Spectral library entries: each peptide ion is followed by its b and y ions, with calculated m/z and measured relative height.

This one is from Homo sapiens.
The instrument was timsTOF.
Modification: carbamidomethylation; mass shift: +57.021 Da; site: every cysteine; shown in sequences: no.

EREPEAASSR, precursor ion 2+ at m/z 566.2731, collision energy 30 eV
491.257 100 y5
415.194 95 b3
620.300 81 y6
717.353 72 y7
957.427 59 b9
712.326 14 b6

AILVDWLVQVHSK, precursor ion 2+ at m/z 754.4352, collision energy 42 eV
698.387 100 b6
371.204 80 y3
598.331 73 y5
1111.589 70 y9
397.281 69 b4
996.562 60 y8
697.399 58 y6
810.483 25 y7
512.308 23 b5

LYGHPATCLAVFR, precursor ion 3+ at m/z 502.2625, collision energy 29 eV
586.306 100 y10++
696.348 75 y12++
492.293 67 y4
765.408 67 y6
605.377 65 y5
866.455 55 y7
322.187 49 y2
421.256 49 y3
937.492 48 y8
740.373 47 b7
1034.545 44 y9
900.403 41 b8
517.776 28 y9++
471.235 22 b4

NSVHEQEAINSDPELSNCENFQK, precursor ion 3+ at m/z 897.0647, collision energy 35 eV
1272.041 100 b22++
605.278 81 b11++
448.199 69 b8++
413.182 68 y6++
570.261 62 y9++
1134.477 62 b20++
683.309 58 y11++
561.762 56 b10++
1026.431 55 y8
824.353 54 b7
695.311 52 b6
1324.576 50 b12
825.356 46 y6
662.792 40 b12++
895.390 38 b8
1208.011 34 b21++
1122.517 32 b10
567.252 30 b5
711.318 23 b13++
1008.474 17 b9
536.283 13 y4

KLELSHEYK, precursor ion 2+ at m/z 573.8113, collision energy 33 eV
1018.520 100 y8
310.176 62 y2
776.394 50 y6
905.436 47 y7
663.310 43 y5
371.229 40 b3
576.278 38 y4
708.404 33 b6
837.446 26 b7
1000.510 26 b8
439.219 12 y3

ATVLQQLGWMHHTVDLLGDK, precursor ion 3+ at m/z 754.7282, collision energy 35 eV
754.869 100 y13++
513.303 74 b5
875.441 69 y15++
811.411 67 y14++
633.327 66 b11++
319.161 64 y3
633.319 61 y11++
432.245 60 y4
660.356 59 y6
939.470 57 y16++
996.012 54 y17++
641.362 48 b6
545.329 46 y5
567.799 46 y10++
726.359 46 y12++
811.467 46 b8
272.160 41 b3
1134.590 35 y10
1265.631 33 y11
860.472 30 y8
759.425 28 y7
1045.546 28 y18++
1096.070 8 y19++
997.531 7 y9

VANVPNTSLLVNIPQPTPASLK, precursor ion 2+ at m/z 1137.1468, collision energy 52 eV
713.419 100 y7
841.478 100 y8
481.277 92 b5
285.156 91 b3
1009.568 89 b10
515.319 83 y5
384.224 79 b4
1335.763 68 b13
938.531 60 y9
1108.636 57 b11
896.484 55 b9
1051.615 51 y10
783.400 44 b8
1165.658 40 y11
1264.726 36 y12
696.367 33 b7
347.229 23 y3

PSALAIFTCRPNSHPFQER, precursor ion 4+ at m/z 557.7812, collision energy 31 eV
838.392 100 y13++
338.674 87 y5++
894.934 85 y14++
764.857 60 y12++
432.220 58 y3
930.452 44 y15++
553.334 40 b6
676.341 37 y5
440.250 22 b5
900.432 21 y7

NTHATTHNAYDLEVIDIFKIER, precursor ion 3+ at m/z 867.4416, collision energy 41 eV
424.194 100 b4
692.409 84 y5
631.361 79 y10++
898.416 65 b16++
304.162 64 y2
1111.492 64 b10
734.826 63 b13++
613.763 61 b11++
805.493 48 y6
1193.114 41 y20++
1213.603 33 b21++
1033.604 29 y8
545.341 29 y4
920.520 24 y7